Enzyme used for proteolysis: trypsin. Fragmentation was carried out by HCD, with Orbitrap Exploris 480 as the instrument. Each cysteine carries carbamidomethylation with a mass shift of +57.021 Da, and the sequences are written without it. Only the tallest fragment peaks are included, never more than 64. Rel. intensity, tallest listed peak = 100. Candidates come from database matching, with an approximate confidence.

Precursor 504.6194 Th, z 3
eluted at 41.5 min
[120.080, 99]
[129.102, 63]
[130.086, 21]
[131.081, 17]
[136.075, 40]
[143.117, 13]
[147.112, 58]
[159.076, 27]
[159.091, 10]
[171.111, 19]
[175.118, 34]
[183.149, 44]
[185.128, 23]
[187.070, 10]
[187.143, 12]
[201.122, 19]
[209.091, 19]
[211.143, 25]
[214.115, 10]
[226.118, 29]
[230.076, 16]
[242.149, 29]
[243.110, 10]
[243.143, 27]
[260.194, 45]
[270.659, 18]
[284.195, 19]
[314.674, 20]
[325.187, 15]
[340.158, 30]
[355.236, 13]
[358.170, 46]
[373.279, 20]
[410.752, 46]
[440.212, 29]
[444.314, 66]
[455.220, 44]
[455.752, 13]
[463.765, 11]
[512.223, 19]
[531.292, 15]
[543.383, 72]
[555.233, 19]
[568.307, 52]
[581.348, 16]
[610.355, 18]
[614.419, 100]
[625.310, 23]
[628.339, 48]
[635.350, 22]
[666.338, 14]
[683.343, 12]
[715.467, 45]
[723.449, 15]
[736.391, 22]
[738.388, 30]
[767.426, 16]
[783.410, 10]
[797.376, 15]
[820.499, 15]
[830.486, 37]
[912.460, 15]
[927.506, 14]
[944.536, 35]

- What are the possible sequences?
  NKDPLNDTAVALLK, firm, 99%

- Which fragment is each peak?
  147.112: y1, 260.194: y2, 373.279: y3, 187.143: y3 2+, 444.314: y4, 543.383: y5, 614.419: y6, 715.467: y7, 830.486: y8, 944.536: y9, 635.350: y12 2+, 243.143: b2, 358.170: b3, 455.220: b4, 568.307: b5, 797.376: b7, 129.102: y1-H2O, 130.086: y1-NH3, 927.506: y9-NH3, 463.765: y9-H2O 2+, 226.118: b2-NH3, 340.158: b3-H2O, 143.117: internal-AV-CO, 171.111: internal-AV, 183.149: internal-PL-CO, 185.128: internal-AL, 211.143: internal-PL, 230.076: internal-ND, 242.149: internal-AVA, 284.195: internal-VAL, 325.187: internal-PLN, 440.212: internal-DPLN

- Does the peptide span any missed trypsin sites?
  1; cleavage was missed after K2.